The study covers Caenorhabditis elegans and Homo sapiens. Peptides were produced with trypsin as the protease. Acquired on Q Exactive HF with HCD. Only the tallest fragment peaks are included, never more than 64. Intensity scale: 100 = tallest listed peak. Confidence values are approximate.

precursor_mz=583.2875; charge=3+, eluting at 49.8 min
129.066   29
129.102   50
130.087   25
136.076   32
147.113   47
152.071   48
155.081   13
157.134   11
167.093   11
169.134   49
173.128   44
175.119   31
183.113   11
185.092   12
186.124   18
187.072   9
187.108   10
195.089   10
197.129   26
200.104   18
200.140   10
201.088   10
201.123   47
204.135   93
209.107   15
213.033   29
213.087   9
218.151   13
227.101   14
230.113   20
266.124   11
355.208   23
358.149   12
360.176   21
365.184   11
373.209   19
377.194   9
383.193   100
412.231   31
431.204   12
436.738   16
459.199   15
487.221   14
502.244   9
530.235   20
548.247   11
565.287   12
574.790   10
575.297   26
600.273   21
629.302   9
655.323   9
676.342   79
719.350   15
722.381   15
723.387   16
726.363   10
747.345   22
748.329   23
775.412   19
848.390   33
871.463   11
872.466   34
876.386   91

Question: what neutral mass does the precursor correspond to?
With 1.00728 as the proton mass, (m/z − 1.00728) × 3 = 1746.841 Da.

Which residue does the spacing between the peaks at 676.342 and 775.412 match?
A gap of 99.070 fits valine (V), residue mass 99.068.

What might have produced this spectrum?
GAAERDFEPVTYGHAK
Estimated probability: 99%

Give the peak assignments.
ion	m/z
b2	129.066
y1-H2O	129.102
y1-NH3	130.087
Imm-Y	136.076
y1	147.113
b3	200.104
y2-H2O	200.140
y2-NH3	201.123
y2	218.151
int. GHA	266.124
y3	355.208
y4	412.231
y8++	436.738
int. TYGH	459.199
b9++	487.221
int. ERDF	548.247
y10++	574.790
y5	575.297
b6	600.273
int. PVTYGH	655.323
y6	676.342
a7	719.350
b7	747.345
y7	775.412
a8	848.390
y8	872.466
b8	876.386

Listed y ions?
y1, y2, y3, y4, y5, y6, y7, y8 and y10.

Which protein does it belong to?
Piezo-type mechanosensitive ion channel component 1 (pezo-1, A0A061ACU2, Caenorhabditis elegans), residues 1383 to 1398.

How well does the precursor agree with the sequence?
+4.6 ppm, based on a calculated m/z of 583.2848.

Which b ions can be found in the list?
b2, b3, b6, b7, b8 and b9.